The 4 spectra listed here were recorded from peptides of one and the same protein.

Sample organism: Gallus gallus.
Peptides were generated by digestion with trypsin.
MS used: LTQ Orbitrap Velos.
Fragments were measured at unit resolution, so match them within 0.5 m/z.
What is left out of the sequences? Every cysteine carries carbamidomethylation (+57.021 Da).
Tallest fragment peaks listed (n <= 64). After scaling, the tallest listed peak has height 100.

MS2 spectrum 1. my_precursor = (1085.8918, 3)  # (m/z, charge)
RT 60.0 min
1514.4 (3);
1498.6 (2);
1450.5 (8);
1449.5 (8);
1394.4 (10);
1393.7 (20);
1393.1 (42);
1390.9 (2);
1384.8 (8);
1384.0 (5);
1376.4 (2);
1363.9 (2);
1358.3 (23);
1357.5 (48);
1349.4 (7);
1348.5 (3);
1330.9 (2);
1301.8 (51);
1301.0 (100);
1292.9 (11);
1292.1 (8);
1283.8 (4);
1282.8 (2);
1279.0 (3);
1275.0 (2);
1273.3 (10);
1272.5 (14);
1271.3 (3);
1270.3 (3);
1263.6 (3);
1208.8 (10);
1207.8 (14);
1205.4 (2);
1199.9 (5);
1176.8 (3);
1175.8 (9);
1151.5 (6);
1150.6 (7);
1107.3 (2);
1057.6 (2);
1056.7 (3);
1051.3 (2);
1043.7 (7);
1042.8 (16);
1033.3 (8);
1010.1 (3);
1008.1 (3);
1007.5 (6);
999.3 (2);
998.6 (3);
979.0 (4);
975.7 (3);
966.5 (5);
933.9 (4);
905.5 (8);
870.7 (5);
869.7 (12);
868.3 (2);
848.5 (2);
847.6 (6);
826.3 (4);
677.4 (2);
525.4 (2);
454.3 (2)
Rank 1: ASAELALGENSEAFKSGRYVTVQGISGTGSLR
Match confidence: near certain, 99%
Interpreted peaks:
677.4 → y_7
847.6 → y_9
975.7 → y_10
1175.8 → y_12
869.7 → y_17^2
1042.8 → y_20^2
1107.3 → y_21^2
1150.6 → y_22^2
1207.8 → y_23^2
1272.5 → y_24^2
1301.0 → y_25^2
1357.5 → y_26^2
1393.1 → y_27^2
1449.5 → y_28^2
1033.3 → y_30^3
848.5 → y_9 iso1
1176.8 → y_12 iso1

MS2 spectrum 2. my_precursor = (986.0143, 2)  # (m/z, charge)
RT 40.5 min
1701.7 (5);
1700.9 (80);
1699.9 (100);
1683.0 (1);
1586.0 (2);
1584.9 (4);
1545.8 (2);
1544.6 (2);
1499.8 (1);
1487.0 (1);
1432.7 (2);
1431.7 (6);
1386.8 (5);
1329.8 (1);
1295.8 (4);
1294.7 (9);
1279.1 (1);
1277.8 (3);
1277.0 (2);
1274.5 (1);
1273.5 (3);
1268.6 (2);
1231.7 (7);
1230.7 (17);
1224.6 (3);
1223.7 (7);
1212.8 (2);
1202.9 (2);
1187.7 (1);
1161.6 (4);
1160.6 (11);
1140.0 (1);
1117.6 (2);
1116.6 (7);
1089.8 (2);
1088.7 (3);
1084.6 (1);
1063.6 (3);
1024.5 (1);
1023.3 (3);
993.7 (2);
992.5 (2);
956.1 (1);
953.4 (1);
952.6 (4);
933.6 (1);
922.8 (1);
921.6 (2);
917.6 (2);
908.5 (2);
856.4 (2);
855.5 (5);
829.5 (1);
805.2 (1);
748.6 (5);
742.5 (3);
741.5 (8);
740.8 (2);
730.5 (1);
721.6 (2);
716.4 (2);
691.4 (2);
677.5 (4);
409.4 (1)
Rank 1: SIILLHACAHNPTGVDPR
Match confidence: near certain, 99%
Interpreted peaks:
741.5 → y_7
855.5 → y_8
1063.6 → y_10
1223.7 → y_11
1294.7 → y_12
1431.7 → y_13
716.4 → y_13^2
677.5 → b_6
748.6 → b_7
908.5 → b_8
1116.6 → b_10
1230.7 → b_11
1584.9 → b_15
1699.9 → b_16
409.4 → b_4-H2O
730.5 → b_7-H2O
1088.7 → a_10
742.5 → y_7 iso1
856.4 → y_8 iso1
1117.6 → b_10 iso1
1224.6 → y_11 iso1
1231.7 → b_11 iso1
1295.8 → y_12 iso1
1432.7 → y_13 iso1
1586.0 → b_15 iso1
1700.9 → b_16 iso1

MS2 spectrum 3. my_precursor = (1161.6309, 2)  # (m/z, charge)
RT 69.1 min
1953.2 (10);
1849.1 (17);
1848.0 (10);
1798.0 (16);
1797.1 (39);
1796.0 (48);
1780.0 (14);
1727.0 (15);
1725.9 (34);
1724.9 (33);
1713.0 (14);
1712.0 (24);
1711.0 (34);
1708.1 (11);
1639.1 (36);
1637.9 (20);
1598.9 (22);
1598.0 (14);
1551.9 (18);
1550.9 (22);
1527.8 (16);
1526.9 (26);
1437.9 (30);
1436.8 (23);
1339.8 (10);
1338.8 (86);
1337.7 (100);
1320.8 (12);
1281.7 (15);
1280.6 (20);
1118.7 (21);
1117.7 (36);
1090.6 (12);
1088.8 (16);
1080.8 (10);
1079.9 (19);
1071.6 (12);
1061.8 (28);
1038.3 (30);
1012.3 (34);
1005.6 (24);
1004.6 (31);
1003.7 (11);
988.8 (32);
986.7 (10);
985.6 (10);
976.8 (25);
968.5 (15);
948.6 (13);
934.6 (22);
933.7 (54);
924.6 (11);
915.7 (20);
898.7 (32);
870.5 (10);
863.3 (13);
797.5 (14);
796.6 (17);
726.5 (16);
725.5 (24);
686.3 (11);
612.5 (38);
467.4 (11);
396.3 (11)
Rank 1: ISVAGVASSNVGYLAHAIHQVTK
Match confidence: near certain, 99%
Interpreted peaks:
612.5 → y_5
725.5 → y_6
796.6 → y_7
933.7 → y_8
1004.6 → y_9
1117.7 → y_10
1280.6 → y_11
1337.7 → y_12
1436.8 → y_13
1550.9 → y_14
1637.9 → y_15
1724.9 → y_16
863.3 → y_16^2
1796.0 → y_17
898.7 → y_17^2
976.8 → y_19^2
1012.3 → y_20^2
1061.8 → y_21^2
985.6 → b_11
1526.9 → b_16
1598.0 → b_17
1711.0 → b_18
1848.0 → b_19
924.6 → b_19^2
988.8 → b_20^2
1038.3 → b_21^2
1088.8 → b_22^2
986.7 → y_9-H2O
1320.8 → y_12-NH3
968.5 → b_11-NH3
934.6 → y_8 iso1
1005.6 → y_9 iso1
1118.7 → y_10 iso1
1281.7 → y_11 iso1
1338.8 → y_12 iso1
1527.8 → b_16 iso1
1551.9 → y_14 iso1
1712.0 → b_18 iso1
1725.9 → y_16 iso1
1797.1 → y_17 iso1

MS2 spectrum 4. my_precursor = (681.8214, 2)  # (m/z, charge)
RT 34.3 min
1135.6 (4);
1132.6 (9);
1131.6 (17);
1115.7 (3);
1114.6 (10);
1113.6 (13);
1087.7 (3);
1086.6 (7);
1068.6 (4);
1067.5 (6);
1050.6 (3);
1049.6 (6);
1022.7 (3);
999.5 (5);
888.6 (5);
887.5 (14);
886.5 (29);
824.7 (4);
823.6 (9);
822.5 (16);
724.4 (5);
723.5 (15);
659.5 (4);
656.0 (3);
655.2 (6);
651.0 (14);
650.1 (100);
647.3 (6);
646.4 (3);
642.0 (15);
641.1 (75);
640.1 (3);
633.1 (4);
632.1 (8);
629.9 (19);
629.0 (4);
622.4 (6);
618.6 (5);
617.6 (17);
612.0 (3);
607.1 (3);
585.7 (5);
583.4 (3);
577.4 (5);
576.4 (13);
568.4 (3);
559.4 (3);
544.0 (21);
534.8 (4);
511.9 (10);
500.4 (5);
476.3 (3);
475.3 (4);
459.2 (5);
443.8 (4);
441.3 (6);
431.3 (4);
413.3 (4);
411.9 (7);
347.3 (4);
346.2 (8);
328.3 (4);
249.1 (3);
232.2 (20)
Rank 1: EFSIYM[Oxidation]TKDGR
Match confidence: near certain, 99%
Interpreted peaks:
232.2 → y_2
475.3 → y_4
576.4 → y_5
723.5 → y_6
886.5 → y_7
443.8 → y_7^2
1086.6 → y_9
544.0 → y_9^2
617.6 → y_10^2
1131.6 → b_9
559.4 → y_5-NH3
346.2 → b_3-H2O
459.2 → b_4-H2O
622.4 → b_5-H2O
1113.6 → b_9-H2O
249.1 → a_2
577.4 → y_5 iso1
724.4 → y_6 iso1
887.5 → y_7 iso1
1087.7 → y_9 iso1
1114.6 → b_9-H2O iso1
1132.6 → b_9 iso1

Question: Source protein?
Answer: Aspartate aminotransferase, mitochondrial (GOT2, P00508).

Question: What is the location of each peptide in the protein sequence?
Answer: ASAELALGENSEAFKSGRYVTVQGISGTGSLR (101-132), SIILLHACAHNPTGVDPR (198-215), EFSIYMTKDGR (390-400), ISVAGVASSNVGYLAHAIHQVTK (401-423).

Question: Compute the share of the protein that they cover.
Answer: They cover 20% of the protein, 84 of its 423 residues.